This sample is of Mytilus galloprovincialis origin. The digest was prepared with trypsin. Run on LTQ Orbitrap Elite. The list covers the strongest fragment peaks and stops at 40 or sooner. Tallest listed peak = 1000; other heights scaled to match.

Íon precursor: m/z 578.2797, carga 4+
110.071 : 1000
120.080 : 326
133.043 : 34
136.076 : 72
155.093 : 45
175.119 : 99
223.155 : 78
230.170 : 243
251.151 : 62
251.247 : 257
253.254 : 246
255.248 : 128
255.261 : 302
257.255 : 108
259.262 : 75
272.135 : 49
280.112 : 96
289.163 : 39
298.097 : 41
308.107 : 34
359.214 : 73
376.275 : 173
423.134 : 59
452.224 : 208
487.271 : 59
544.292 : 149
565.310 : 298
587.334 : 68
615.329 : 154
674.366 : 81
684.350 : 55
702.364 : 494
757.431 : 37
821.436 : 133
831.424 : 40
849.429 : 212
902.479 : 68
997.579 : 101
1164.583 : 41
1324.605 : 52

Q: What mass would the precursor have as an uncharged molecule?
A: M = (m/z − 1.00728) × 4 = 2309.090 Da.

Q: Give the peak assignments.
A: 175.119 (y1); 289.163 (y2); 452.224 (y3); 565.310 (y4); 702.364 (y5); 359.214 (b1); 487.271 (b2); 544.292 (b3); 615.329 (b4); 272.135 (y2-17); 587.334 (a4); 223.155 (int. HI-28); 251.151 (int. HI); 280.112 (int. C[Carbamidomethyl]F-28); 298.097 (int. HC[Carbamidomethyl]); 308.107 (int. C[Carbamidomethyl]F); 423.134 (int. C[Carbamidomethyl]FD); 110.071 (H immonium); 120.080 (F immonium); 133.043 (C(cam) immonium); 136.076 (Y immonium); 230.170 (cleaved tag)

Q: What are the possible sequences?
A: [TMT6plex]-EQGATYHC[Carbamidomethyl]FDAVHIYNR
Match probability: 99%